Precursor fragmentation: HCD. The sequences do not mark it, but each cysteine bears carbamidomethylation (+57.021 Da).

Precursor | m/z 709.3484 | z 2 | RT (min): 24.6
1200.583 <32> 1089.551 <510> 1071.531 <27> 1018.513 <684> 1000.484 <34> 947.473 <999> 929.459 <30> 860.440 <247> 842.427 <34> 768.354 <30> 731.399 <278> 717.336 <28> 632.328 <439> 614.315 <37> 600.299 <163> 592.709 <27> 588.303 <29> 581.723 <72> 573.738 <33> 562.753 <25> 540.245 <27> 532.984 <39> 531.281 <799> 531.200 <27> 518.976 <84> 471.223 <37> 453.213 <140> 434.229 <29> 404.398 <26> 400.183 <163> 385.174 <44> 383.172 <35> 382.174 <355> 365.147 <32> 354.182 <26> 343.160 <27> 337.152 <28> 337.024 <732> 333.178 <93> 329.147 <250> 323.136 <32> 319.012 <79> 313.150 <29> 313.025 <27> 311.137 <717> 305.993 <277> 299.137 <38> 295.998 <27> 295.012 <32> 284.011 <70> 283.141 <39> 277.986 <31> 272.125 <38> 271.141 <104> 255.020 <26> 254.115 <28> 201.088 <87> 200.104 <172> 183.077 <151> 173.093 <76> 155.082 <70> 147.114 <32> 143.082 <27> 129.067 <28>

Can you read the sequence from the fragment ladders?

With a charge of 2+, the precursor at m/z 709.3484 amounts to 1416.682 Da as a neutral molecule.

y series, C-terminal end first, starting from the mass of water plus a proton (19.018):
y1 147.114: +128.096 = K
y 333.178: +186.064 = possibly W, or A + D, or E + G
y 434.229: +101.051 = T
y 531.281: +97.052 = P
y 632.328: +101.047 = T
y 731.399: +99.071 = V
y 860.440: +129.041 = E
y 947.473: +87.033 = S
y 1018.513: +71.040 = A
y 1089.551: +71.038 = A
Subtracting the last y ion from MH+: 328.14 = an unassigned stretch

We read the b series from the N-terminus, starting from a proton (1.007):
b2 201.088: +200.081 = possibly A + E
b3 329.147: +128.059 = Q
b4 400.183: +71.036 = A
b5 471.223: +71.040 = A

These steps get as far as [200.081 Da]QAASEVTPT[186.064 Da]K, leaving the gaps open.

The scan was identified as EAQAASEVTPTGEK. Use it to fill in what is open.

200.081: EA, 200.080 by calculation
186.064: GE, 186.064 by calculation
Peptide mass: 1416.673 Da (calculated).

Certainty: 0.99
Fragment annotation: 143.082 = internal AA, 147.114 = y1+, 173.093 = a2+, 183.077 = b2-H2O+, 200.104 = internal AQ, 201.088 = b2+, 271.141 = internal AQA, 311.137 = b3-H2O+, 329.147 = b3+, 333.178 = y3+, 382.174 = b4-H2O+, 385.174 = internal PTGE, 400.183 = b4+, 434.229 = y4+, 453.213 = b5-H2O+, 471.223 = b5+, 531.281 = y5+, 540.245 = b6-H2O+, 600.299 = y12-H2O++, 614.315 = y6-H2O+, 632.328 = y6+, 731.399 = y7+, 768.354 = b8-H2O+, 842.427 = y8-H2O+, 860.440 = y8+, 929.459 = y9-H2O+, 947.473 = y9+, 1018.513 = y10+, 1071.531 = y11-H2O+, 1089.551 = y11+, 1200.583 = y12-NH3+